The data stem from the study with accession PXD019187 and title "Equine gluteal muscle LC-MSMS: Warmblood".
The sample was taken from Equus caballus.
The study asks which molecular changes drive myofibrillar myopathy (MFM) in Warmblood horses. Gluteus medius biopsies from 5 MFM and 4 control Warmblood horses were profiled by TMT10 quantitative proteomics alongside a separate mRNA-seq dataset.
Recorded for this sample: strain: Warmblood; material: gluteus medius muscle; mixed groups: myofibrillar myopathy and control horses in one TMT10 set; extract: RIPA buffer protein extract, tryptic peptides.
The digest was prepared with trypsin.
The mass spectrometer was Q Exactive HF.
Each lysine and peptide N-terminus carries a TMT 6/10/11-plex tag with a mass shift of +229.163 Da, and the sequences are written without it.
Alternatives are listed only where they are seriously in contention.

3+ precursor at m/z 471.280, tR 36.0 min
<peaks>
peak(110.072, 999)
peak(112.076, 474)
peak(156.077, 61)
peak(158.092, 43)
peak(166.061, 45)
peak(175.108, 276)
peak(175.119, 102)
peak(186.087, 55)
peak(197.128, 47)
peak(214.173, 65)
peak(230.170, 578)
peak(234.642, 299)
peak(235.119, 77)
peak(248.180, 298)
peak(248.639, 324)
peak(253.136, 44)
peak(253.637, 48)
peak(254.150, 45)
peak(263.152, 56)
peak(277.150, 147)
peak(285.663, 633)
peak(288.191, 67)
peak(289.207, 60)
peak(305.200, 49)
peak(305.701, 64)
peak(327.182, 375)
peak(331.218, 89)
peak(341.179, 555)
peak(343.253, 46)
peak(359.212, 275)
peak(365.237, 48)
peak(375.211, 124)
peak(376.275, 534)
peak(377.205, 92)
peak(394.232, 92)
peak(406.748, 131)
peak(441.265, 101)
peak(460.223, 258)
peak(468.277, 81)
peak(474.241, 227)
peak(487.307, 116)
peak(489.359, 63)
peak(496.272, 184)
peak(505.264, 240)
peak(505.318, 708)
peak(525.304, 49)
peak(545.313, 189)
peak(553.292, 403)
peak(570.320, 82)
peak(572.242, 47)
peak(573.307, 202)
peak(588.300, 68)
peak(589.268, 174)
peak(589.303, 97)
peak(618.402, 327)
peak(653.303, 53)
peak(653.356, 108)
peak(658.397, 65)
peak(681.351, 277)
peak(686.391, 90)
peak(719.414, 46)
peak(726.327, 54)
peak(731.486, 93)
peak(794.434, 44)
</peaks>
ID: EHGQLIEK
Conf.: confident
Mods: only the fixed ones
Intensity explained: 50%
Protein: Exportin-1 (XPO1, A0A3Q2IHI6)
Residues: 380-387
Protein's organism: Equus caballus
Precursor neutral mass: 1410.818 Da
Order not shown by the fragments: none
Marked peaks: 376.275 (y(1)); 505.318 (y(2)); 618.402 (y(3)); 731.486 (y(4)); 359.212 (b(1)); 496.272 (b(2)); 248.639 (b(2)++); 553.292 (b(3)); 277.150 (b(3)++); 681.351 (b(4)); 341.179 (b(4)++); 794.434 (b(5)); 487.307 (y(2)-H2O); 331.218 (a(1)); 468.277 (a(2)); 653.356 (a(4)); 158.092 (int GQ-CO); 186.087 (int GQ); 110.072 (immonium H); 230.170 (tag ion)